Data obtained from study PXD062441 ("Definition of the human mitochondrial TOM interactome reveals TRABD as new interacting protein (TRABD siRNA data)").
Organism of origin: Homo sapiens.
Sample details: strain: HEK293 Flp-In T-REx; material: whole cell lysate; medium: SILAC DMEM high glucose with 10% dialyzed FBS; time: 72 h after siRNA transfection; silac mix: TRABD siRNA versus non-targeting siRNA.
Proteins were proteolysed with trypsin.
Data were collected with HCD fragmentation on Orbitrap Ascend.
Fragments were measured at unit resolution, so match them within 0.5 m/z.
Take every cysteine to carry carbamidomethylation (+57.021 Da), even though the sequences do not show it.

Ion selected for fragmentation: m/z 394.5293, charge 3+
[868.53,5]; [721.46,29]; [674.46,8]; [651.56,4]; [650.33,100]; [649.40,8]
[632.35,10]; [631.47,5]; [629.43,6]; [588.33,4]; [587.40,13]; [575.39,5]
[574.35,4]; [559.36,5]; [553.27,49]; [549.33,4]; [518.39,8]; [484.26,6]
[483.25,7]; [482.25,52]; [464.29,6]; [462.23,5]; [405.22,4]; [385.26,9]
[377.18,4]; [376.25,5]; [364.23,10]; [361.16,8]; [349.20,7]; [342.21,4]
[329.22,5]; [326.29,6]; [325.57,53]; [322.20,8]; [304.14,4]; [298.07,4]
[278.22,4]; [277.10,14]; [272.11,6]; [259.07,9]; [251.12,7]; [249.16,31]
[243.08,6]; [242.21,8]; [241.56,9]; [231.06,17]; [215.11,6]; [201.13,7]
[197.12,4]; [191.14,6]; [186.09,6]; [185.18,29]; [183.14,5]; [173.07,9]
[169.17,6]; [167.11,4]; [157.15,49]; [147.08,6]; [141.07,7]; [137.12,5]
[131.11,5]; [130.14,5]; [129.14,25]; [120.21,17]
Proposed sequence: ALEFAPACHR(+10) - 99%
Modified residues: a heavy SILAC label on R10 | Chemical formula: C45[13C]6H78N12[15N]4O14S | Calculated mass: 1180.5687 Da | Mass error: -2.2 ppm | Intensity explained: 55% | Bonds covered: 6 of 9 | Species: Homo sapiens | Precursor neutral mass: 1180.566 Da | Order not shown by the fragments: A1-E3, H9-R10
Ions assigned:
ion	m/z
y2	322.20
y3	482.25
y4	553.27
y4^2+	277.10
y5	650.33
y5^2+	325.57
y6	721.46
y6^2+	361.16
y7	868.53
b6	629.43
a2	157.15
y1 or b2	185.18
y3^2+ or y6^3+	241.56
imm(F)	120.21
y3 isotope	483.25